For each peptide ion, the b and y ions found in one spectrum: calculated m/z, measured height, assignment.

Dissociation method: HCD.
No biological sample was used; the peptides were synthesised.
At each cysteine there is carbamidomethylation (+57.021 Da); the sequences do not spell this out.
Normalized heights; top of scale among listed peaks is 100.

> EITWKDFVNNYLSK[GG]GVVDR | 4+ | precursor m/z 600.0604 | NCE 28
(175.119, 10) <y1>
(195.111, 3) <y3++>
(243.134, 15) <b2>
(290.146, 11) <y2>
(389.214, 44) <y3>
(394.225, 12) <y6++>
(437.741, 32) <y7++>
(460.241, 3) <y11+++>
(488.283, 12) <y4>
(494.283, 29) <y8++>
(545.304, 67) <y5>
(575.814, 19) <y9++>
(623.327, 12) <y15+++>
(632.836, 17) <y10++>
(685.353, 15) <y16+++>
(689.857, 39) <y11++>
(719.036, 42) <y17+++>
(739.392, 8) <y12++>
(787.442, 100) <y6>
(874.474, 46) <y7>
(920.451, 9) <b7>
(934.487, 11) <y15++>
(987.558, 20) <y8>
(1019.520, 5) <b8>
(1150.621, 6) <y9>

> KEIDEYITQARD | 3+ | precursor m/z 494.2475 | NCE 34
(134.045, 7) <y1>
(245.124, 1) <y4++>
(258.145, 5) <b2>
(290.146, 4) <y2>
(295.648, 8) <y5++>
(361.183, 24) <y3>
(371.229, 6) <b3>
(486.256, 8) <b4>
(489.242, 32) <y4>
(496.750, 2) <b8++>
(590.289, 100) <y5>
(615.298, 21) <b5>
(703.373, 13) <y6>
(778.362, 30) <b6>
(891.446, 4) <b7>

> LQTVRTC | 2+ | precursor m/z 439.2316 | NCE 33
(179.048, 4) <y1>
(242.150, 10) <b2>
(280.096, 8) <y2>
(436.197, 8) <y3>
(535.266, 9) <y4>
(636.313, 100) <y5>
(764.372, 40) <y6>

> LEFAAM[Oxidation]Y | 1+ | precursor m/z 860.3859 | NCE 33
(182.081, 3) <y1>
(243.134, 100) <b2>
(329.117, 93) <y2>
(390.202, 61) <b3>
(400.154, 40) <y3>
(461.239, 27) <b4>
(471.191, 11) <y4>
(532.277, 22) <b5>
(618.259, 13) <y5>
(679.312, 4) <b6>

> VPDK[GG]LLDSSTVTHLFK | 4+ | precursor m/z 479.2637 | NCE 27
(147.113, 16) <y1>
(197.128, 8) <b2>
(272.666, 3) <y4++>
(277.650, 2) <b4++>
(294.181, 18) <y2>
(311.512, 1) <y8+++>
(312.155, 3) <b3>
(323.190, 5) <y5++>
(334.192, 10) <b5++>
(340.522, 2) <y9+++>
(372.724, 7) <y6++>
(378.865, 1) <y10+++>
(390.734, 10) <b6++>
(407.265, 10) <y3>
(416.559, 4) <y11+++>
(423.248, 23) <y7++>
(448.248, 6) <b7++>
(466.764, 34) <y8++>
(510.280, 49) <y9++>
(534.966, 2) <y13+++>
(544.324, 16) <y4>
(554.293, 12) <b4>
(567.793, 100) <y10++>
(573.309, 6) <y14+++>
(605.660, 65) <y15+++>
(624.335, 26) <y11++>
(645.372, 54) <y5>
(667.377, 37) <b5>
(680.877, 5) <y12++>
(744.440, 32) <y6>
(780.461, 5) <b6>
(801.946, 2) <y13++>
(845.488, 26) <y7>
(859.460, 3) <y14++>
(884.467, 2) <b15++>
(895.488, 2) <b7>
(932.520, 16) <y8>
(1019.552, 5) <y9>
(1134.579, 5) <y10>

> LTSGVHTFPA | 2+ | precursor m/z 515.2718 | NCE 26
(187.108, 100) <y2>
(215.139, 46) <b2>
(334.176, 4) <y3>
(422.222, 4) <b8++>
(458.730, 5) <y9++>
(470.748, 5) <b9++>
(572.283, 5) <y5>
(595.320, 3) <b6>
(696.367, 4) <b7>
(728.373, 6) <y7>
(815.405, 60) <y8>
(843.436, 38) <b8>
(916.452, 20) <y9>

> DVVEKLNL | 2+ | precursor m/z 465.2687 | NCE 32
(132.102, 10) <y1>
(215.103, 100) <b2>
(246.145, 15) <y2>
(314.171, 10) <b3>
(358.221, 10) <y6++>
(359.229, 10) <y3>
(487.324, 50) <y4>
(616.366, 75) <y5>
(684.393, 10) <b6>
(715.435, 95) <y6>

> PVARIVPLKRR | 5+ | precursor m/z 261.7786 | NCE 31
(166.114, 3) <y2++>
(175.119, 55) <y1>
(197.128, 8) <b2>
(212.637, 100) <b4++>
(223.822, 2) <y5+++>
(230.161, 31) <y3++>
(269.179, 23) <b5++>
(286.703, 47) <y4++>
(318.713, 7) <b6++>
(331.220, 5) <y2>
(335.230, 48) <y5++>
(370.252, 20) <y9+++>
(384.764, 3) <y6++>
(424.267, 30) <b4>
(441.306, 9) <y7++>
(459.315, 7) <y3>
(537.351, 14) <b5>
(572.399, 4) <y4>

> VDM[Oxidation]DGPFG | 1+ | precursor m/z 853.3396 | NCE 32
(215.103, 8) <b2>
(223.108, 19) <y2>
(320.160, 100) <y3>
(362.138, 20) <b3>
(377.182, 35) <y4>
(477.165, 9) <b4>
(492.209, 10) <y5>
(534.186, 14) <b5>
(639.244, 8) <y6>
(754.271, 6) <y7>

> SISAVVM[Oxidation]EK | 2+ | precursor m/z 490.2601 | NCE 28
(147.113, 3) <y1>
(201.123, 29) <b2>
(276.155, 2) <y2>
(288.155, 6) <b3>
(311.167, 1) <y5++>
(359.193, 3) <b4>
(390.202, 2) <y7++>
(423.191, 9) <y3>
(458.261, 4) <b5>
(522.259, 18) <y4>
(557.329, 3) <b6>
(621.328, 17) <y5>
(692.365, 12) <y6>
(779.397, 100) <y7>